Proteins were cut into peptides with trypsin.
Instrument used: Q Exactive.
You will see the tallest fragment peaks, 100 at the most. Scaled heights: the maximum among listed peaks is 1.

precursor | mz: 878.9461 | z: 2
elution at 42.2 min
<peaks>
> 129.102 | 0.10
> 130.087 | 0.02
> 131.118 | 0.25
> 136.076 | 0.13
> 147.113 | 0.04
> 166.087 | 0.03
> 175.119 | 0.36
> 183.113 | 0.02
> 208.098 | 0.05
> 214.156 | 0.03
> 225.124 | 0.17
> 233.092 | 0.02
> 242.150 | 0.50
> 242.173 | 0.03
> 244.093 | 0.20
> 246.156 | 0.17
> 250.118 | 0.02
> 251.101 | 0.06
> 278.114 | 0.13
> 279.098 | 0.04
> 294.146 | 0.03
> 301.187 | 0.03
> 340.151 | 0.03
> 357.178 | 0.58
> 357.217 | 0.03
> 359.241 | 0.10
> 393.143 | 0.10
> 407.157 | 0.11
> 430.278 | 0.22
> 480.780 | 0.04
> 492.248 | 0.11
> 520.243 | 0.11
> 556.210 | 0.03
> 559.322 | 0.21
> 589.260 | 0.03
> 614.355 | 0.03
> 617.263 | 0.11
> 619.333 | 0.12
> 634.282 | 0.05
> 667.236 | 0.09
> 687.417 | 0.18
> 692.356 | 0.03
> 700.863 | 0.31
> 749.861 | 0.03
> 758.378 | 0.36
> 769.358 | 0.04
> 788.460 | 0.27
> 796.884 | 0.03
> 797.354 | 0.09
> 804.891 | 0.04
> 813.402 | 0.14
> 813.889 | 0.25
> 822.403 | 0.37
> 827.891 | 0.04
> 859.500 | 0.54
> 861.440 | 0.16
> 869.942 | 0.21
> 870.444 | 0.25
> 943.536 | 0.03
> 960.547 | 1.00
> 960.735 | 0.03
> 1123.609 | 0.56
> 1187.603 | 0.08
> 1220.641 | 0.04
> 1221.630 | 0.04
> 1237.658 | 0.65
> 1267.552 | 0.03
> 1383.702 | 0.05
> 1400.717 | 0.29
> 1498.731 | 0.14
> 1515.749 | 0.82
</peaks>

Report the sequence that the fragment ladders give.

Neutral precursor mass: 1755.878 Da, from m/z 878.9461 at charge 2+.

y series, C-terminal residue first, counted from water plus a proton (19.018):
y1 175.119: +156.101 = R
y2 246.156: +71.037 = A
y3 359.241: +113.085 = L/I
y4 430.278: +71.037 = A
y5 559.322: +129.044 = E
y6 687.417: +128.095 = K
y7 788.460: +101.043 = T
y8 859.500: +71.040 = A
y9 960.547: +101.047 = T
y10 1123.609: +163.062 = Y
y11 1237.658: +114.049 = N
y12 1400.717: +163.059 = Y
y13 1515.749: +115.032 = D
Delta mass, final y ion to intact peptide (MH+): 241.14 = maybe L/I + Q; order not shown

b ions in order from the N-terminus, measured from a proton (1.007):
b2 242.150: +241.143 = maybe L/I + Q; order not shown
b3 357.178: +115.028 = D
b4 520.243: +163.065 = Y
b5 634.282: +114.039 = N
b6 797.354: +163.072 = Y

Partial sequence: <gap 241.143>DYNYTATKEALAR. L stands for leucine or isoleucine, which have the same mass.

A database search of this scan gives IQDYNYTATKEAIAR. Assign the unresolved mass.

- IQ: calculated 241.143, observed 241.143
Total: 1755.879 Da calculated, 1755.878 Da from the precursor.

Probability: 0.99
Peak assignments: 175.119 y(1) +R; 246.156 y(2) +A; 359.241 y(3) +I; 430.278 y(4) +A; 559.322 y(5) +E; 687.417 y(6) +K; 788.460 y(7) +T; 859.500 y(8) +A; 960.547 y(9) +T; 480.780 y(9)^2; 1123.609 y(10) +Y; 1237.658 y(11) +N; 619.333 y(11)^2; 1400.717 y(12) +Y; 700.863 y(12)^2; 1515.749 y(13) +D; 758.378 y(13)^2; 822.403 y(14)^2 +Q; 242.150 b(2) +IQ; 357.178 b(3) +D; 520.243 b(4) +Y; 634.282 b(5) +N; 797.354 b(6) +Y; 1220.641 y(11)-NH3; 1383.702 y(12)-NH3; 692.356 y(12)-NH3^2; 1498.731 y(13)-NH3; 749.861 y(13)-NH3^2; 813.402 y(14)-H2O^2; 813.889 y(14)-NH3^2; 225.124 b(2)-NH3; 340.151 b(3)-NH3; 617.263 b(5)-NH3; 214.156 a(2); 492.248 a(4); 769.358 a(6); 869.942 precursor-H2O^2; 870.444 precursor-NH3^2; 244.093 QD internal; 250.118 YN-CO internal; 251.101 DY-CO internal; 278.114 YN internal; 279.098 DY internal; 301.187 ATK internal; 393.143 DYN internal; 407.157 QDY internal; 136.076 imm. Y